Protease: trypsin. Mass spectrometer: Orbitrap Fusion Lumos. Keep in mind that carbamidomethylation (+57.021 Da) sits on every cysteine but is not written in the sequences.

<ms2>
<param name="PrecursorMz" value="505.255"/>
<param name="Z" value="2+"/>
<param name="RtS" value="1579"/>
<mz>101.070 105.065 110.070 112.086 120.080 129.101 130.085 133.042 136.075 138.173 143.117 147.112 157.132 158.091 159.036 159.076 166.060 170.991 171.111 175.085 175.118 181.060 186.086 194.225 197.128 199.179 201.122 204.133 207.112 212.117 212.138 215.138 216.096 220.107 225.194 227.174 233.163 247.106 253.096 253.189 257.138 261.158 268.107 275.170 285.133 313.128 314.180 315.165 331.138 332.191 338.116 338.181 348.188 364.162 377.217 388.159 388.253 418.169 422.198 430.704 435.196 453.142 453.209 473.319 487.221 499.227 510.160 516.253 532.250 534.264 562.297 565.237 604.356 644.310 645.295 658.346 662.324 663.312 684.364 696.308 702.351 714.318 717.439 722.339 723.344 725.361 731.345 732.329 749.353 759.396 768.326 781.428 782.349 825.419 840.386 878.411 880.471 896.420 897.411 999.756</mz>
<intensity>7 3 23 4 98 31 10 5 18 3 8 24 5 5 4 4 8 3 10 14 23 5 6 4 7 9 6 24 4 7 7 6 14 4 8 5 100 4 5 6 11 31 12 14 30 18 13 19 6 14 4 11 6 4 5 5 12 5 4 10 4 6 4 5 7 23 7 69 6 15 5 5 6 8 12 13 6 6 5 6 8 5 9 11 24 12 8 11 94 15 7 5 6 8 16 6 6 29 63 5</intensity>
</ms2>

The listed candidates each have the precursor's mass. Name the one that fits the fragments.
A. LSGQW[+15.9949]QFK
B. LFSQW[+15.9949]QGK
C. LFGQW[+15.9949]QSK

LFSQW[+15.9949]QGK, labeled B. A count of matched b and y ions gives 3 for A, 9 for B and 4 for C.

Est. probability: 0.90
Annotation: 101.070 = imm. Q, 120.080 = imm. F, 129.101 = y1-H2O, 130.085 = y1-NH3, 147.112 = y1, 204.133 = y2, 233.163 = a2, 261.158 = b2, 314.180 = y3-H2O, 315.165 = y3-NH3, 332.191 = y3, 348.188 = b3, 388.159 = internal W[+15.9949]QG, 418.169 = internal SQW[+15.9949], 516.253 = y4-H2O, 534.264 = y4, 565.237 = internal FSQW[+15.9949], 645.295 = y5-NH3, 662.324 = y5, 731.345 = y6-H2O, 732.329 = y6-NH3, 749.353 = y6, 878.411 = y7-H2O, 896.420 = y7